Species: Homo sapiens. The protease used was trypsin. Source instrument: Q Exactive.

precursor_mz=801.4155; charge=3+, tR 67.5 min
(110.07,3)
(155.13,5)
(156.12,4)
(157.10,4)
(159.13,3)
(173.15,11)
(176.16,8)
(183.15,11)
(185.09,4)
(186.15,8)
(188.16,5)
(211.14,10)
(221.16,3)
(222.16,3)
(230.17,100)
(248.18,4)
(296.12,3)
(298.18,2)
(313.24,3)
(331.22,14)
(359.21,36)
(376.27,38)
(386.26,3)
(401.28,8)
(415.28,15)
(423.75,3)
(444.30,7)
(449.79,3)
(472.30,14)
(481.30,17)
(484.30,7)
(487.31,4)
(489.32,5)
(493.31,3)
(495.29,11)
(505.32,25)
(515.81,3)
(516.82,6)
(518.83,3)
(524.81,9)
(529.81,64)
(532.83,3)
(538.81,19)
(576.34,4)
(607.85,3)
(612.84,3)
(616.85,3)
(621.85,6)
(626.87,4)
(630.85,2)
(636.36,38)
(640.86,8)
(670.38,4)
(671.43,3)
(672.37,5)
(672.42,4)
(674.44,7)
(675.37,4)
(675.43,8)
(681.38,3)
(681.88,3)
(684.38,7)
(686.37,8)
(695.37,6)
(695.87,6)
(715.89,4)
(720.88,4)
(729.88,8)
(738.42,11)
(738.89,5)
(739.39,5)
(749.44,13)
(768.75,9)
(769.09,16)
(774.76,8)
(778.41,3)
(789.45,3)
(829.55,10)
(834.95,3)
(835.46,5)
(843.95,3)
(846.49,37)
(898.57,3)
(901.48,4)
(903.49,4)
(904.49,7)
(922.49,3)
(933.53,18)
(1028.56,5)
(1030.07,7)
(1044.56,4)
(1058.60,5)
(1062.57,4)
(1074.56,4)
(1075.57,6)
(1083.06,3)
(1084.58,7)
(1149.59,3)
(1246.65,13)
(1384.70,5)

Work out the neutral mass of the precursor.
Result 2401.225 Da; calc: (m/z − 1.00728) × 3.

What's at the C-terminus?
Lysine, i.e. K.

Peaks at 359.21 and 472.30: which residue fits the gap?
Observed 113.09, residue mass 113.08, matched to leucine or isoleucine (L/I).

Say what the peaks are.
376.27: y1 +K(+229.16)
505.32: y2 +E
636.36: y3 +M
749.44: y4 +L
846.49: y5 +P
423.75: y5 2+
933.53: y6 +S
1062.57: y7 +E
1149.59: y8 +S
1246.65: y9 +P
359.21: b1 +(+229.16)-E
472.30: b2 +I
829.55: b3 +K(+229.16)
415.28: b3 2+
495.29: b4 2+ +C(+57.02)
487.31: y2-H2O
1044.56: y7-H2O
1058.60: b5-H3PO4
529.81: b5-H3PO4 2+
621.85: b7-H3PO4 2+
686.37: b8-H3PO4 2+
729.88: b9-H3PO4 2+
778.41: b10-H3PO4 2+
834.95: b11-H3PO4 2+
331.22: a1
444.30: a2
768.75: precursor-H3PO4 3+
157.10: int(PS-CO)
183.15: int(PL-CO)
185.09: int(PS)
211.14: int(PL)
298.18: int(SPL)
230.17: cleaved tag
769.09: precursor-H3PO4 3+ M+1
835.46: b11-H3PO4 2+ M+1

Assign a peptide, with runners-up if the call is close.
(+229.16)-EIK(+229.16)C(+57.02)S(+79.97)PSESPLMEK(+229.16) (prob. 99%)

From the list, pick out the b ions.
b1, b2, b3 and b4.